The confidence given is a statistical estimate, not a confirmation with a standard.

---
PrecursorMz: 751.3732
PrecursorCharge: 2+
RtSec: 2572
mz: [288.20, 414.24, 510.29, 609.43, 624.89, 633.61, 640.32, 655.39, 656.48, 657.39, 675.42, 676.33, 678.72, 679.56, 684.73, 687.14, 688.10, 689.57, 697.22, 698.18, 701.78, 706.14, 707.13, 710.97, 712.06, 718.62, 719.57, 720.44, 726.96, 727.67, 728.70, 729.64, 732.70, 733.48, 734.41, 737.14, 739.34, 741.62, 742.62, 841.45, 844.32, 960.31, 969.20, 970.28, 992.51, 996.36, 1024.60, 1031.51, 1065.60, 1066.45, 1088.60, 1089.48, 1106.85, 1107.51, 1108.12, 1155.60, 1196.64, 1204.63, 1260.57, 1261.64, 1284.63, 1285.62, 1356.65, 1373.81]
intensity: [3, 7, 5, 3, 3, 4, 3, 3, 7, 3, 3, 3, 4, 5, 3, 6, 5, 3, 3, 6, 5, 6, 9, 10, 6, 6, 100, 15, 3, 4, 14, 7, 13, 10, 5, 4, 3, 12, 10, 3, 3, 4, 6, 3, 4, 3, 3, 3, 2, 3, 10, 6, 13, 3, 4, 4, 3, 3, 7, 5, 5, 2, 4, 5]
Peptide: KIGDGGM[+15.9949]AFVYEAK
Confidence: 99%
PTMs: oxidation on M7
Chemical formula: C67H104N16O21S
Monoisotopic mass: 1500.7283 Da
Matched intensity: 13%
Bonds covered: 8 of 13
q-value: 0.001
Measured neutral mass: 1500.732 Da
What each peak is: 1088.60 -> y(10), 1260.57 -> y(12), 1089.48 -> y(10) M+1, 1261.64 -> y(12) M+1, 1284.63 -> b(12), 1356.65 -> y(13)-17, 992.51 -> b(10), 1155.60 -> b(11), 739.34 -> y(6)-17, 609.43 -> y(5), 1031.51 -> y(9), 675.42 -> b(7), 1285.62 -> b(12) M+1

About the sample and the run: The sample material stems from Clostridioides difficile 050-P50-2011. Cells lysed by sonication in urea/thiourea/CHAPS buffer, acetone precipitation, SDS-PAGE with lanes cut into 10 slices, in-gel trypsin digestion; nanoLC (self-packed C18, 80 min acetic acid/acetonitrile gradient) on an Orbitrap Elite. Enzyme used for proteolysis: trypsin. Recorded with CID fragmentation (instrument: LTQ Orbitrap Elite). Expect fragment mass errors of up to 0.5 m/z.